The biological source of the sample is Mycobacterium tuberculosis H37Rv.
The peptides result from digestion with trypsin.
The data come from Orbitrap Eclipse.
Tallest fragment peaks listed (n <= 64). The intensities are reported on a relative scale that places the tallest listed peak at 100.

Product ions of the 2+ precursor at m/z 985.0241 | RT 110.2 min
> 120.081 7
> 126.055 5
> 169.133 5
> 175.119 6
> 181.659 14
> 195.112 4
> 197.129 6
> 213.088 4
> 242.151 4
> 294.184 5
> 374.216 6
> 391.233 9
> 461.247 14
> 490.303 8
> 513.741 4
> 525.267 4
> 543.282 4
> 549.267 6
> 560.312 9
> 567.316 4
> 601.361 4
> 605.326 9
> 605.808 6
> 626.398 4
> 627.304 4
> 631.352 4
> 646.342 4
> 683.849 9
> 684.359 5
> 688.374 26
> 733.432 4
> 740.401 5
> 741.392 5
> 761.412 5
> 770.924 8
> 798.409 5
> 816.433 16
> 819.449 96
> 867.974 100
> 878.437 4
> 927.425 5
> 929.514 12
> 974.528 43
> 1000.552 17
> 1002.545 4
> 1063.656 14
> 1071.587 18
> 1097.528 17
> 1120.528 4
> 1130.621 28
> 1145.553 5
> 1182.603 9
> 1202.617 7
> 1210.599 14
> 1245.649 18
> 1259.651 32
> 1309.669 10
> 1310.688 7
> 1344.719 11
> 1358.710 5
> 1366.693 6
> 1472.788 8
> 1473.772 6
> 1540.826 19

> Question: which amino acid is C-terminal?
Arginine (R).

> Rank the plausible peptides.
FSPPPVVDGVPFELELAR, 99%

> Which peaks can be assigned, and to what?
mz,ion
175.119,y(1) +R
601.361,y(5)
974.528,y(8) +PFE
1130.621,y(10) +GV
1245.649,y(11) +D
1344.719,y(12) +V
1540.826,y(14) +PV
770.924,y(14)^2
819.449,y(15)^2 +P
867.974,y(16)^2 +P
878.437,b(9)-H2O
169.133,internal-PV-CO
195.112,internal-PP
197.129,internal-PV
391.233,internal-PPPV
490.303,internal-PPPVV
567.316,internal-PVVDGV
605.326,internal-PPPVVD
120.081,F immonium
Probable co-eluting peptide: TADVRPGDDVAIVGLGGVGMAALQGAVSAGAR [z=3] - y(4) 374.216, y(5) 461.247, y(6) 560.312, y(7) 631.352, y(8) 688.374, y(9) 816.433, y(10) 929.514, y(11) 1000.552, y(12) 1071.587, b(11) 1097.528, b(12) 1210.599, y(14) 1259.651, b(13) 1309.669, b(14) 1366.693